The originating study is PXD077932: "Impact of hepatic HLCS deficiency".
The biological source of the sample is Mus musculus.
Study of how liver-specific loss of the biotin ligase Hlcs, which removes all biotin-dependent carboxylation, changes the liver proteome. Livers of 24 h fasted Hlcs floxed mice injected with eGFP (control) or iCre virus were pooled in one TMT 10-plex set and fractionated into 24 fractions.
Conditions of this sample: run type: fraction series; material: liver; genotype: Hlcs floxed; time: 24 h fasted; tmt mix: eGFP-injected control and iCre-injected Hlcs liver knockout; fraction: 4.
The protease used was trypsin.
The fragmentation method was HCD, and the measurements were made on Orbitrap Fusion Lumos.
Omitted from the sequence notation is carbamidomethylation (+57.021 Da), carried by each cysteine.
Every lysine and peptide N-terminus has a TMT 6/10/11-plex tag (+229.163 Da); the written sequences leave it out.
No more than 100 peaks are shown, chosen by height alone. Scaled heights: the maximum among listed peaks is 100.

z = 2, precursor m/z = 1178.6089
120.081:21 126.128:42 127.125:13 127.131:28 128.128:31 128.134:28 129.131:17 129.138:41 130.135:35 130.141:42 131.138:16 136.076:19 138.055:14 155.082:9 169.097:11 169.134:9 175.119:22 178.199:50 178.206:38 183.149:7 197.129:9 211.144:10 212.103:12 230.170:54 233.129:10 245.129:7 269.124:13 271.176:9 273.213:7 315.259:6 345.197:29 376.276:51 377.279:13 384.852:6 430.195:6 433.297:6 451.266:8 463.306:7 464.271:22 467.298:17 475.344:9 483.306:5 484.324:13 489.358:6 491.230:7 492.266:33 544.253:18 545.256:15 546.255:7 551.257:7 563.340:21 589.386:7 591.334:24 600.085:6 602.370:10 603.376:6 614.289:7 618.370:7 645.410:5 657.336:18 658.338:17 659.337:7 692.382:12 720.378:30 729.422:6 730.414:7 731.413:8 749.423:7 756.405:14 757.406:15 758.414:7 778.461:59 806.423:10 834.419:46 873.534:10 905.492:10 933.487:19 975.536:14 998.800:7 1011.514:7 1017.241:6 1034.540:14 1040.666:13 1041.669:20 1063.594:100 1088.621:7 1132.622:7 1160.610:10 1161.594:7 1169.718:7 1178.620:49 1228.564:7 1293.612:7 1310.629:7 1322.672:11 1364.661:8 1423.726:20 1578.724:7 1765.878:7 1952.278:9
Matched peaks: 175.119: y1 | 484.324: y4 | 778.461: y6 | 1063.594: y9 | 1322.672: y12 | 1423.726: y13 | 1765.878: y16 | 345.197: b1 | 492.266: b2 | 591.334: b3 | 720.378: b4 | 834.419: b5 | 933.487: b6 | 1034.540: b7 | 1293.612: b10 | 1364.661: b11 | 271.176: y2-NH3 | 467.298: y4-NH3 | 975.536: y8-NH3 | 1160.610: y10-H2O | 1161.594: y10-NH3 | 464.271: a2 | 563.340: a3 | 692.382: a4 | 806.423: a5 | 905.492: a6 | 169.134: internal PV-CO | 197.129: internal PV | 245.129: internal FP | 120.081: immonium F | 230.170: tag ion | 126.128: tag reporter | 127.125: tag reporter | 127.131: tag reporter | 128.128: tag reporter | 128.134: tag reporter | 129.131: tag reporter | 129.138: tag reporter | 130.135: tag reporter | 130.141: tag reporter | 131.138: tag reporter
Call: DFVENVTSGN(deam)AVDFFPVLR (prob. 0.98)
Calculated monoisotopic mass: 2355.1950 Da
Precursor mass error: +3.5 ppm
Intensity explained: 58%
Backbone bonds with an ion: 12 of 18
Organism: Mus musculus
Neutral mass: 2355.203 Da